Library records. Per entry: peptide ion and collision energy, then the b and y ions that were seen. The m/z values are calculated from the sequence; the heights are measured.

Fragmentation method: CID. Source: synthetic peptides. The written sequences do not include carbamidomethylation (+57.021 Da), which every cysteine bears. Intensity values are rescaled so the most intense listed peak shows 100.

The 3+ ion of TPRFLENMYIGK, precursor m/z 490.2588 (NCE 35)
147.113 1 y1
159.113 1 y3++
178.108 1 b3++
199.108 1 b2
204.134 20 y2
240.644 2 y4++
251.642 1 b4++
306.165 5 y5++
308.184 16 b5++
317.218 30 y3
355.209 6 b3
363.186 15 y6++
372.706 62 b6++
427.707 4 y7++
429.727 19 b7++
480.282 100 y4
484.250 34 y8++
495.247 1 b8++
502.277 7 b4
557.784 1 y9++
576.779 12 b9++
611.322 40 y5
615.361 23 b5
633.321 11 b10++
635.834 8 y10++
684.361 21 y11++
725.365 58 y6
744.404 26 b6
854.408 11 y7
858.447 14 b7
967.492 1 y8
989.487 4 b8
1114.560 1 y9
1152.551 2 b9

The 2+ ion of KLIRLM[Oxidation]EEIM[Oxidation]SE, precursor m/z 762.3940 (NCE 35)
235.092 6 y2
242.186 1 b2
355.270 2 b3
382.128 18 y3
386.249 2 b6++
495.212 8 y4
511.371 10 b4
515.292 5 b8++
571.834 27 b9++
585.263 1 y9++
624.456 15 b5
641.805 2 y10++
645.351 100 b10++
688.867 93 b11++
698.347 48 y11++
753.297 49 y6
771.491 14 b6
900.333 18 y7
900.534 18 b7
1013.417 4 y8
1029.576 33 b8
1142.660 58 b9
1169.518 4 y9
1282.602 7 y10
1289.696 6 b10
1376.728 1 b11
1395.686 9 y11

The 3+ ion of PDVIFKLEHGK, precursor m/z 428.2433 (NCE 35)
147.113 2 y1
171.100 1 y3++
204.134 10 y2
213.087 53 b2
235.622 1 y4++
292.164 31 y5++
312.155 43 b3
341.193 24 y3
350.705 3 b6++
356.211 11 y6++
407.247 13 b7++
425.239 1 b4
429.745 2 y7++
470.236 25 y4
471.768 13 b8++
486.287 43 y8++
535.821 78 y9++
540.298 11 b9++
568.809 17 b10++
572.308 19 b5
583.320 66 y5
593.335 100 y10++
700.403 10 b6
711.415 12 y6
813.487 1 b7
858.483 12 y7
942.529 3 b8
971.567 2 y8

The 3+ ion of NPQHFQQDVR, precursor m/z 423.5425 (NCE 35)
175.119 3 y1
195.111 4 y3++
212.103 3 b2
239.114 1 b4++
259.140 3 y4++
274.187 78 y2
312.648 2 b5++
323.169 4 y5++
340.162 2 b3
376.677 12 b6++
389.214 23 y3
396.704 7 y6++
465.233 13 y7++
477.220 4 b4
498.220 100 b8++
517.273 23 y4
529.262 18 y8++
547.754 1 b9++
577.789 43 y9++
624.289 3 b5
645.331 1 y5
752.347 4 b6
792.400 1 y6
929.459 1 y7

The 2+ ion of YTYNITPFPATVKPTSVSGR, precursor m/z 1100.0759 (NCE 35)
319.172 1 y3
418.241 1 y4
428.182 1 b3
505.273 1 y5
516.296 1 y10++
542.225 3 b4
600.341 8 y12++
606.321 2 y6
655.309 6 b5
673.875 3 y13++
703.373 47 y7
722.401 17 y14++
748.893 1 b13++
756.356 6 b6
772.925 16 y15++
797.419 1 b14++
829.467 4 y16++
831.468 21 y8
847.943 1 b15++
853.409 1 b7
886.489 7 y17++
891.459 1 b16++
930.537 6 y9
968.020 6 y18++
984.509 2 b18++
1000.477 4 b8
1013.020 1 b19++
1018.544 3 y19++
1031.584 11 y10
1102.621 1 y11
1168.567 2 b10
1199.674 40 y12
1269.615 1 b11
1346.743 5 y13
1368.683 4 b12
1443.795 100 y14
1496.778 3 b13
1544.843 37 y15
1593.831 1 b14
1657.927 3 y16
1694.879 1 b15
1771.970 1 y17
1781.911 1 b16
1880.979 2 b17
1935.033 1 y18
1968.011 1 b18

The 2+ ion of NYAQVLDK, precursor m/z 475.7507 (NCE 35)
147.113 2 y1
262.140 8 y2
278.114 33 b2
337.198 1 y6++
349.151 9 b3
375.224 5 y3
418.729 6 y7++
576.278 2 b5
602.351 16 y5
673.388 100 y6
689.362 4 b6
804.389 2 b7
836.451 2 y7

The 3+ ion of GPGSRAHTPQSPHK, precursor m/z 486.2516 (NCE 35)
147.113 4 y1
155.081 2 b2
212.103 2 b3
228.122 1 b5++
263.640 1 b6++
284.172 1 y2
298.661 1 y5++
332.170 16 b7++
347.188 33 y6++
381.224 4 y3
382.694 100 b8++
397.711 23 y7++
466.241 8 y8++
468.257 57 y4
495.249 5 b10++
501.759 1 y9++
526.273 2 b6
538.765 4 b11++
596.315 6 y5
623.326 2 y11++
651.837 24 y12++
655.821 81 b13++
663.332 20 b7
693.368 61 y6
700.363 1 y13++
764.380 20 b8
794.416 7 y7
861.433 1 b9
989.491 1 b10
1002.512 1 y9
1076.523 1 b11